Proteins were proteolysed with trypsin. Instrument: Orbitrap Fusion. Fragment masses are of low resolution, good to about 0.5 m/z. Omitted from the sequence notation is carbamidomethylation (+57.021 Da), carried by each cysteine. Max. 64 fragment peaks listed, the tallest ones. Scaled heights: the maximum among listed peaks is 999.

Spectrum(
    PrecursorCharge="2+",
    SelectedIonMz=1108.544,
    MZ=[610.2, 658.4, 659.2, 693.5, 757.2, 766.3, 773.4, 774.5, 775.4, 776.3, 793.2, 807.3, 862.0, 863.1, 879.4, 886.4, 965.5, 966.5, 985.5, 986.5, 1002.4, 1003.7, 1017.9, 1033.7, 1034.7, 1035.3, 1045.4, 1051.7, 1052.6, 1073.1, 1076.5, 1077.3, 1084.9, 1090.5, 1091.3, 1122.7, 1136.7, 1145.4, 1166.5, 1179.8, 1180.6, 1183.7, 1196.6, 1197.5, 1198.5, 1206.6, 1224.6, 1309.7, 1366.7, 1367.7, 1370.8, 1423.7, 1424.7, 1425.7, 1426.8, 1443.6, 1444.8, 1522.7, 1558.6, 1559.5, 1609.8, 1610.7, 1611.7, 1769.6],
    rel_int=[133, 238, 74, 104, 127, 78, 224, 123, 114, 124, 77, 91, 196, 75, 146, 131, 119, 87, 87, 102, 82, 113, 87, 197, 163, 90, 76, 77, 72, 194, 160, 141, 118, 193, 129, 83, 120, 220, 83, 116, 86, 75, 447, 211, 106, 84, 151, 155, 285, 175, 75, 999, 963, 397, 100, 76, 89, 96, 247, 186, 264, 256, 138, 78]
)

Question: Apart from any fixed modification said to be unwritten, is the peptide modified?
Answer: Yes. On the peptide: oxidation on M12.

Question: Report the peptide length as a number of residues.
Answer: Number of residues: 20.

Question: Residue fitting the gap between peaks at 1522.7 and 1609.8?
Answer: Observed 87.1, residue mass 87.0, matched to serine (S).

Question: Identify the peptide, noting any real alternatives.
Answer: {"DENTFSVGGLYM(+15.99)LDPLTTVK": "almost certain"}

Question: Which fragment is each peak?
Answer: y6 = 658.4, y7 = 773.4, y7 isotope = 774.5, b7-NH3 = 776.3, b7 = 793.2, a9 = 879.4, y8 = 886.4, y18^2+ = 986.5, b10-H2O = 1002.4, y9 = 1033.7, y9 isotope = 1034.7, b11-NH3 = 1166.5, b11 = 1183.7, y10 = 1196.6, y10 isotope = 1197.5, y11 = 1309.7, y12 = 1366.7, y12 isotope = 1367.7, y13 = 1423.7, y13 isotope = 1424.7, b13 = 1443.6, y14 = 1522.7, b14 = 1558.6, b14 isotope = 1559.5, y15 = 1609.8, y15 isotope = 1610.7